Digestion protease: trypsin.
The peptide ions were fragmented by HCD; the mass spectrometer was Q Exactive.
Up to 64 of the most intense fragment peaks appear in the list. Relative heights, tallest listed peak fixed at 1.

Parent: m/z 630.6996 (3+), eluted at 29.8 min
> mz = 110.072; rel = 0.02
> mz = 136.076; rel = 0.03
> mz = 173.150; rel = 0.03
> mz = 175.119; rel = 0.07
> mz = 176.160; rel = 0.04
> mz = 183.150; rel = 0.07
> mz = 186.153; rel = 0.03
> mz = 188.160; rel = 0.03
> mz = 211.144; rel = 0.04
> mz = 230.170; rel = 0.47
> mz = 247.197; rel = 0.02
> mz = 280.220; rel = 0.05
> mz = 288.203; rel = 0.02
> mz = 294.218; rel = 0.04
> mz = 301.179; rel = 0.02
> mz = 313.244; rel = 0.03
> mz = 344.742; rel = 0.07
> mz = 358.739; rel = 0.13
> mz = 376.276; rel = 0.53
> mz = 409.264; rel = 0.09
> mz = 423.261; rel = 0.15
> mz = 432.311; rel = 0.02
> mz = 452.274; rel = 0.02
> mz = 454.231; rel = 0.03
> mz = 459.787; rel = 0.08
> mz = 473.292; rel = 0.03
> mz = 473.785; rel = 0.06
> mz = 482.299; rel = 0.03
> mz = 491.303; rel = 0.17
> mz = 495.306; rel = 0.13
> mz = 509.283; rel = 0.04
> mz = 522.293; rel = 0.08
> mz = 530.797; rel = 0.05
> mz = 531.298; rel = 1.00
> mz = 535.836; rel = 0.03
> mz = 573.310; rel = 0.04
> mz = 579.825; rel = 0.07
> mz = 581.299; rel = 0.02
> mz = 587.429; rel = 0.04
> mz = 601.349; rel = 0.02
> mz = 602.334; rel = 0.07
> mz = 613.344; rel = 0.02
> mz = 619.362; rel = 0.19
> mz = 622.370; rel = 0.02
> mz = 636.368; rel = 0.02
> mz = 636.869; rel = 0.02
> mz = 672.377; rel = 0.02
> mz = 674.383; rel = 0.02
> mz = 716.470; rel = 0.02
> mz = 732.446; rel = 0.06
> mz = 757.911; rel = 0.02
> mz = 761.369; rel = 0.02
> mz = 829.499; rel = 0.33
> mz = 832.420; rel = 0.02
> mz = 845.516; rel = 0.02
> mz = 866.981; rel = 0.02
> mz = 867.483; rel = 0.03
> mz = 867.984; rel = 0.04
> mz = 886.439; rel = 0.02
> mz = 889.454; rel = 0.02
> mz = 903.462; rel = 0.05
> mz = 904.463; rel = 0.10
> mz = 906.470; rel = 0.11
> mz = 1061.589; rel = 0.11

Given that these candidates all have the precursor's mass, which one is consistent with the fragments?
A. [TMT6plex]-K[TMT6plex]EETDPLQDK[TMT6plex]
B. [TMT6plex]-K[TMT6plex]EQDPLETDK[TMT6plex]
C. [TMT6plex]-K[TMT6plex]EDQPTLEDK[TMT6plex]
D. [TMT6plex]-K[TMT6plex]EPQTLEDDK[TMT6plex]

A, which is [TMT6plex]-K[TMT6plex]EETDPLQDK[TMT6plex]. Totals of matched b and y ions: 17 for A, 7 for B, 7 for C and 7 for D.

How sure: near certain, 99%
Ion assignments:
* 531.30 = b5^2+
* 376.28 = y1
* 230.17 = cleaved tag
* 829.50 = y5
* 619.36 = y3
* 491.30 = y2
* 423.26 = b3^2+
* 358.74 = b2^2+
* 1061.59 = b5
* 522.29 = b5-18^2+
* 602.33 = y3-17
* 183.15 = int(PL-28)
* 579.83 = b6^2+
* 473.79 = b4^2+
* 732.45 = y4
* 211.14 = int(PL)
* 587.43 = b1
* 294.22 = b1^2+
* 473.29 = y2-18
* 454.23 = int(DPLQ)
* 636.87 = b7^2+ isotope
* 845.52 = b3
* 301.18 = y3-18^2+
* 636.37 = b7^2+
* 601.35 = y3-18
* 757.91 = b9^2+
* 716.47 = b2